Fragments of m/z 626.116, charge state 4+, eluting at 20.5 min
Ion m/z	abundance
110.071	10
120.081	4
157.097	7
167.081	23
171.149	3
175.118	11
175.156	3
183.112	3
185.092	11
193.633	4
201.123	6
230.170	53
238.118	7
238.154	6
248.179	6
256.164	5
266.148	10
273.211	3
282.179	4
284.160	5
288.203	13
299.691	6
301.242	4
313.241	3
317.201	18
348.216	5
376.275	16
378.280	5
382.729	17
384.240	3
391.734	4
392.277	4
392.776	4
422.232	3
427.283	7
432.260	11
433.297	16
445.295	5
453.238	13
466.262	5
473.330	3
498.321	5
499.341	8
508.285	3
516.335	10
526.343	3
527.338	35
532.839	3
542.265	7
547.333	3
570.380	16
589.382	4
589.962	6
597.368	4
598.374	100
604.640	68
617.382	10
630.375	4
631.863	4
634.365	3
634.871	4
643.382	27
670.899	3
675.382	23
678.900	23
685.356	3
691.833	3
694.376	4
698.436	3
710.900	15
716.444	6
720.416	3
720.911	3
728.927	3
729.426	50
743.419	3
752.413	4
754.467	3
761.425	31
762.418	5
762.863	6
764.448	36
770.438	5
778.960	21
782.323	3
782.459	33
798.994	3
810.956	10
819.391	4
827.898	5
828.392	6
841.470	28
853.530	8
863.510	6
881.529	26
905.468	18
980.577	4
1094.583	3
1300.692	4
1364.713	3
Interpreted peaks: y1 at 376.28, y2 at 433.30, y4 at 694.38, y6 at 905.47, y6(2+) at 453.24, y7(2+) at 631.86, y8(2+) at 675.38, y9(2+) at 710.90, y10(2+) at 761.43, y11(2+) at 810.96, b1 at 317.20, b3 at 527.34, b4 at 598.37, b6 at 782.46, b7 at 881.53, b12(2+) at 798.99, y3-CH4SO at 516.34, y4-CH4SO at 630.38, y6-CH4SO at 841.47, y8-CH4SO(2+) at 643.38, y9-CH4SO(2+) at 678.90, y10-CH4SO(2+) at 729.43, y10-H2O(2+) at 752.41, y11-CH4SO(2+) at 778.96, b6-H2O at 764.45, b7-H2O at 863.51, a3 at 499.34, a4 at 570.38, a6 at 754.47, a7 at 853.53, internal-PSV-H2O at 266.15, internal-PIA at 282.18, internal-PSV at 284.16, internal-PIAPS at 466.26, internal-TASK[TMT6plex] at 617.38, tag ion at 230.17
Candidate: [TMT6plex]-SPIAPSVVTASK[TMT6plex]PNNM[Oxidation]GK[TMT6plex]
Probability correct: 99%
Mods: a TMT 6/10/11-plex tag on the N-terminus, a TMT 6/10/11-plex tag on K12, oxidation on M16 and a TMT 6/10/11-plex tag on K18 | Calculated monoisotopic mass: 2500.4292 Da | Share of listed intensity explained: 64%

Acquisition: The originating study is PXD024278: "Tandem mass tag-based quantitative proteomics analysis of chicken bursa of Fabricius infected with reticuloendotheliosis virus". The biological source of the sample is Gallus gallus. Sample conditions: strain: specific-pathogen-free chicken; material: bursa of Fabricius; fraction: 8. Enzyme: trypsin. Mass spectrometer: Q Exactive Plus. Fragmentation method: HCD.